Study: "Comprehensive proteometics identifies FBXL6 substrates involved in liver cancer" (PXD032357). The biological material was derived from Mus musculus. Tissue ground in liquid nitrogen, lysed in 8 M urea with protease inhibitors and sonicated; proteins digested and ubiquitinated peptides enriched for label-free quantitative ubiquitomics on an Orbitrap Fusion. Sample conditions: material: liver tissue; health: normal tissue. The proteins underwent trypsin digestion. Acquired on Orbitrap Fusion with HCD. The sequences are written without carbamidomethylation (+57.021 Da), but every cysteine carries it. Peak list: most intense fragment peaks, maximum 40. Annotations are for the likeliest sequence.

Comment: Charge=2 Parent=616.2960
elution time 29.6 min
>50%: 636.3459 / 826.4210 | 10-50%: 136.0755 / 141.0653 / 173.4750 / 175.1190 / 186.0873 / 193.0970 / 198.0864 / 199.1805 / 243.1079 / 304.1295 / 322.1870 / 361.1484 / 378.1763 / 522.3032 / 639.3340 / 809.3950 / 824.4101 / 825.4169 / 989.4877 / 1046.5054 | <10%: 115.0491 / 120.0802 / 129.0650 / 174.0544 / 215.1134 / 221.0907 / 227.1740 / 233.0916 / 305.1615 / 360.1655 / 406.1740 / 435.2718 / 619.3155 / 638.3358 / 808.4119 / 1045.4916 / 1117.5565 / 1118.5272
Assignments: 115.0491 = b2; 120.0802 = immonium F; 129.0650 = int(GA); 136.0755 = immonium Y; 175.1190 = y1; 186.0873 = b3; 193.0970 = int(GY-CO); 215.1134 = a4; 221.0907 = int(GY); 243.1079 = b4; 305.1615 = y2-NH3; 322.1870 = y2; 378.1763 = a5; 406.1740 = b5; 435.2718 = y3; 522.3032 = y4; 619.3155 = y5-NH3; 636.3459 = y5; 808.4119 = y6-H2O; 809.3950 = y6-NH3; 826.4210 = y6; 989.4877 = y7; 1046.5054 = y8
Best candidate: GGAGYW[Trp->Kynurenin]NSLFR, good
Modifications: oxidation to kynurenine on W6; Elemental formula: C56H78N16O16; Backbone bonds with an ion: 9 of 10; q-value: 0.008; Measured neutral mass: 1230.577 Da; Order not fixed by the main ion series: none